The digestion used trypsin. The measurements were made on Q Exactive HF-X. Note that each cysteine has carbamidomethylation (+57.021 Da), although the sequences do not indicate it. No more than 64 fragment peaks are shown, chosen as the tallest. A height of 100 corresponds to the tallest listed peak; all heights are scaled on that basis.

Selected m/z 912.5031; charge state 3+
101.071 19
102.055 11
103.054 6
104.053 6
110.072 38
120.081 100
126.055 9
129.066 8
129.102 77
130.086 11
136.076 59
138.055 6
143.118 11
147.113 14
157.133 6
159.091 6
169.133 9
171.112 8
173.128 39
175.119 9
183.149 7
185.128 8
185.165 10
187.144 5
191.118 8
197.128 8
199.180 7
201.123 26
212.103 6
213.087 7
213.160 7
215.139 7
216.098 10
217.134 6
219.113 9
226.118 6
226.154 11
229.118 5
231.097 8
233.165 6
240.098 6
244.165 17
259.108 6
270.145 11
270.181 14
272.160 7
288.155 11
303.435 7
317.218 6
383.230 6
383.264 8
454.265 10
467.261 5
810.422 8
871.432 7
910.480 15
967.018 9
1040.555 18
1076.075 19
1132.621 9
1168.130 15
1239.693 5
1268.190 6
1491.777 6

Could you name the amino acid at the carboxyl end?
Lysine, i.e. K.

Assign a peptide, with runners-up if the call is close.
SISIALAFLSLGAHDHTVTEILEGLK
Confidence: 0.99

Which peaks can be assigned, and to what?
101.071 internal-GA-CO | 102.055 imm. E | 110.072 imm. H | 120.081 imm. F | 129.066 internal-GA | 129.102 y1-H2O | 130.086 y1-NH3 | 143.118 internal-LG-CO | 147.113 y1 | 157.133 internal-IA-CO | 171.112 internal-LG | 173.128 a2 | 185.128 internal-IA | 191.118 internal-AF-CO | 201.123 b2 | 213.087 internal-TE-H2O | 219.113 internal-AF | 231.097 internal-TE | 270.145 b3-H2O | 272.160 internal-SIA | 288.155 b3 | 317.218 y3 | 383.230 b4-H2O | 454.265 b5-H2O | 810.422 y15++ | 910.480 y17++ | 967.018 y18++ | 1040.555 y19++ | 1076.075 y20++ | 1132.621 y21++ | 1168.130 y22++ | 1239.693 y11 | 1268.190 y24++ | 1491.777 y13

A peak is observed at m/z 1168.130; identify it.
The ion y22++ accounts for m/z 1168.130: the last 22 residues (ALAFLSLGAHDHTVTEILEGLK), charge 2+.

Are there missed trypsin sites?
No missed sites.

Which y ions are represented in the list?
y1, y3, y11, y13, y15, y17, y18, y19, y20, y21, y22 and y24.